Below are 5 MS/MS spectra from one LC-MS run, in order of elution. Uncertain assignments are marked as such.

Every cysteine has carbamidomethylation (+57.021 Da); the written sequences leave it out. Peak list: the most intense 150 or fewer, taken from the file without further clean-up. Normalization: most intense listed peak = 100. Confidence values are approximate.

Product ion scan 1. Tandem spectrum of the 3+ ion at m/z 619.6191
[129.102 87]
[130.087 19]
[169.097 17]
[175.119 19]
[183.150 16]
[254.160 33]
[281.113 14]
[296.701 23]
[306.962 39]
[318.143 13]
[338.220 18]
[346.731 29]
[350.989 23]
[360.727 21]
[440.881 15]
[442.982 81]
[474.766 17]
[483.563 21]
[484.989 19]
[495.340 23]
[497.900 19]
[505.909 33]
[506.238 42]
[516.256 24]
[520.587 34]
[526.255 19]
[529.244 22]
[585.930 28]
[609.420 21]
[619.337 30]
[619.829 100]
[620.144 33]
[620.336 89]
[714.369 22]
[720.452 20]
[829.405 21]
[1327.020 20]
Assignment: unidentified

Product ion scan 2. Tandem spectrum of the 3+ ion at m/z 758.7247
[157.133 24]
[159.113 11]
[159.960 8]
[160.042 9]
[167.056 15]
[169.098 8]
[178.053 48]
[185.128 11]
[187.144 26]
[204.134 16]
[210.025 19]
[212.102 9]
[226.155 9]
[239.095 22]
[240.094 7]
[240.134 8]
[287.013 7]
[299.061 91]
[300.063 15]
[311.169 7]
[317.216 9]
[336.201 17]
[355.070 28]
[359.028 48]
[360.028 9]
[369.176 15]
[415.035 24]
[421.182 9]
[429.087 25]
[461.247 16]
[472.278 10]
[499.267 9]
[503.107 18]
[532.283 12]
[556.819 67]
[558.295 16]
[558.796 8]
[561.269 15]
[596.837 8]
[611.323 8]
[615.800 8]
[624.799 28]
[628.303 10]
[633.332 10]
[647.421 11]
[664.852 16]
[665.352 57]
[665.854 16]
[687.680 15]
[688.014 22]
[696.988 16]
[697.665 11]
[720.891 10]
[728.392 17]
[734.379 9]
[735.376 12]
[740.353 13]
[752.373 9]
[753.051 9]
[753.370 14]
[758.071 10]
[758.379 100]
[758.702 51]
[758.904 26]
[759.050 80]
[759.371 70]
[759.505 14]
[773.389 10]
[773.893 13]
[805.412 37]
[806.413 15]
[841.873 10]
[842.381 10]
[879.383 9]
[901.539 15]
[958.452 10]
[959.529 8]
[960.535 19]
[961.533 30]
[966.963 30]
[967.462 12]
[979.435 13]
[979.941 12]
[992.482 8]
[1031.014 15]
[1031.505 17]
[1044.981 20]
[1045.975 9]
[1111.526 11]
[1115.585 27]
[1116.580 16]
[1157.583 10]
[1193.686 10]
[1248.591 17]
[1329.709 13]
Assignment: unknown

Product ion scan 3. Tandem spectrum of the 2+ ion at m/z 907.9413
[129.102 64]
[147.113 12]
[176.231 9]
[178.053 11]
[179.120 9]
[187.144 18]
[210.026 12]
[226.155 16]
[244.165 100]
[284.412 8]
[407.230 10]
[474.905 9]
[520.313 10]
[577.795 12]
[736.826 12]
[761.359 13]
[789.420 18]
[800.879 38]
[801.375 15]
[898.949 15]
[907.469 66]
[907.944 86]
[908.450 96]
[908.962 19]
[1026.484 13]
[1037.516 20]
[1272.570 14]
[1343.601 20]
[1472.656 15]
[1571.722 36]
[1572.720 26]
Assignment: KEK(ac)CGEKHICCVPK 30%; KEKCGEK(ac)HICCVPK 15%; K(ac)EKCGEKHICCVPK 10%; something else 45%
Fragment annotation for the first candidate:
ion	m/z
y1-18	129.102
y1	147.113
y2-18	226.155
y2	244.165
b11(2+)	736.826
precursor(2+)	907.944
precursor(2+) M+1	908.450
b11	1472.656
b12	1571.722
b12 M+1	1572.720

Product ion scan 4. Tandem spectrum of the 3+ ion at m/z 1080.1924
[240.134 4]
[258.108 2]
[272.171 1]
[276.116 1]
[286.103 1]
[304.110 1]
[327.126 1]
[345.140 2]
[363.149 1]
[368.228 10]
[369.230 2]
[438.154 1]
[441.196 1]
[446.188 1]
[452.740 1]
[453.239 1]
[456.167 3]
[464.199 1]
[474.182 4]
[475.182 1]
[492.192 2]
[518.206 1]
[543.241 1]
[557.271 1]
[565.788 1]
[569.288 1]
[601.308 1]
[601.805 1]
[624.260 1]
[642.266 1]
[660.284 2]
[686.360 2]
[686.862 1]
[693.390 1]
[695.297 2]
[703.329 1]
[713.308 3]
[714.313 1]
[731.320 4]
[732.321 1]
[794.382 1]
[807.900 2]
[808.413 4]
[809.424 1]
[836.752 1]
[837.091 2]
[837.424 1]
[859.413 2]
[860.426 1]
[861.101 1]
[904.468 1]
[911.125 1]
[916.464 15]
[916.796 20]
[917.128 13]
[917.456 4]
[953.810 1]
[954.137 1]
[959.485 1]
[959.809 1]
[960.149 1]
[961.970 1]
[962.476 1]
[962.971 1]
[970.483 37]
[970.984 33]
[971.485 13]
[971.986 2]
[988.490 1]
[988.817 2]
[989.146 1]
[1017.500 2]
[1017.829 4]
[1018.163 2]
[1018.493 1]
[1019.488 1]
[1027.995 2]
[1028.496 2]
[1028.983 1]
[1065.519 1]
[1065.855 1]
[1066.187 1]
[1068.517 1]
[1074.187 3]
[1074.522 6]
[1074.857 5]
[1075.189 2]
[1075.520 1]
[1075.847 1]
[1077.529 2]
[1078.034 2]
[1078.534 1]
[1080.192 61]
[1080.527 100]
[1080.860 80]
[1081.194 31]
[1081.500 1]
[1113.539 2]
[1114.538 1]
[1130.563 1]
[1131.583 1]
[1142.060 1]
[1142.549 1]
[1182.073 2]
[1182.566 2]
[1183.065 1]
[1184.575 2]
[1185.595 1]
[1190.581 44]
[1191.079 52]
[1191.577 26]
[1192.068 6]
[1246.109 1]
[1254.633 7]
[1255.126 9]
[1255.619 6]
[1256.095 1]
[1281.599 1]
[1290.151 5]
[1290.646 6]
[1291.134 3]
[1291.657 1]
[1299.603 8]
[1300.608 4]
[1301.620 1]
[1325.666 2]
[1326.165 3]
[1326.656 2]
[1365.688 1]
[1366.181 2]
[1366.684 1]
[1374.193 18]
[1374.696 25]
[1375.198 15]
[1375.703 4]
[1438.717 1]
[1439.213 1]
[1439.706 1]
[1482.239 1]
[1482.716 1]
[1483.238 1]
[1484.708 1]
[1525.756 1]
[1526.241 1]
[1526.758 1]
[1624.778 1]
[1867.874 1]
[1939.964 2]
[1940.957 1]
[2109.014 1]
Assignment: no confident match

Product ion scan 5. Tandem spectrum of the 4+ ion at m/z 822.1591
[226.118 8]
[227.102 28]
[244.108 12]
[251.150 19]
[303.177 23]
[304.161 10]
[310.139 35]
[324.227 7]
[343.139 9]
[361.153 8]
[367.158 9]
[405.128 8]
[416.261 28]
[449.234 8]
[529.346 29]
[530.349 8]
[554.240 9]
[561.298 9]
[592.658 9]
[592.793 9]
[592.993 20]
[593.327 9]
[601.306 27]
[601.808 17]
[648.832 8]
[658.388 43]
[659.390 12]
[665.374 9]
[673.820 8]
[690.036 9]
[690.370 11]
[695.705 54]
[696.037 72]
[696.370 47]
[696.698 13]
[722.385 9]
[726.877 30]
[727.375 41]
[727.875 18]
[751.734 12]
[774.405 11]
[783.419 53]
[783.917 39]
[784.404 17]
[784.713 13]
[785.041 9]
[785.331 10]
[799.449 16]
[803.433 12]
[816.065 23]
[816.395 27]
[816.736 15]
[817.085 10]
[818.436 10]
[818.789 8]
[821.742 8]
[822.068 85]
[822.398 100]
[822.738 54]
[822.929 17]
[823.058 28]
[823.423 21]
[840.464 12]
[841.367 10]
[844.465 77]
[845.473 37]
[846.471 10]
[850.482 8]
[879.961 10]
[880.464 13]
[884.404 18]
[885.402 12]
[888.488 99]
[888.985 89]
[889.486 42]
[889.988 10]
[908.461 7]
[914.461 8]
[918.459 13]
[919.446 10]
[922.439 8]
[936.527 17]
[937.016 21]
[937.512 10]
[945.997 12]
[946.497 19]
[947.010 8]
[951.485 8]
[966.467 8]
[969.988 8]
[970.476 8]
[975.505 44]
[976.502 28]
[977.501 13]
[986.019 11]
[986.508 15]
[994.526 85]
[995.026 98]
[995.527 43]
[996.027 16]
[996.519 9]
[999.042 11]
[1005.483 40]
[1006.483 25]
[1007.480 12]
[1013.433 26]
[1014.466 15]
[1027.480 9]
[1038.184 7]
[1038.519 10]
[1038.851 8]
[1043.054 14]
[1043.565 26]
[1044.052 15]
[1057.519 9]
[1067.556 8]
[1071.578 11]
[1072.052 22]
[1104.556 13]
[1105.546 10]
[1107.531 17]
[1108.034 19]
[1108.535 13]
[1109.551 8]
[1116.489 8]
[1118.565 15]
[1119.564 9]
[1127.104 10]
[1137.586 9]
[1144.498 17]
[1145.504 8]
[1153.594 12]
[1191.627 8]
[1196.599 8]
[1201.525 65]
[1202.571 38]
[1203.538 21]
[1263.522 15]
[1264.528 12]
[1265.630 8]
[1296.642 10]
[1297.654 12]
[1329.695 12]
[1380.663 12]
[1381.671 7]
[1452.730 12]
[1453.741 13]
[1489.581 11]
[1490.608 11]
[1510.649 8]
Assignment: not identified
Part of the spectrum fits: GWTGQESLSDSDPEMWELLQR (3+, m/z 822.04): b2 244.108, y2 303.177, y3 416.261, y4 529.346, y5 658.388, y6 844.465, y7 975.505, y8 1104.556

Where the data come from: Species listed for the study: Homo sapiens and Mus musculus. Digested with trypsin. The peptides were measured on Q Exactive.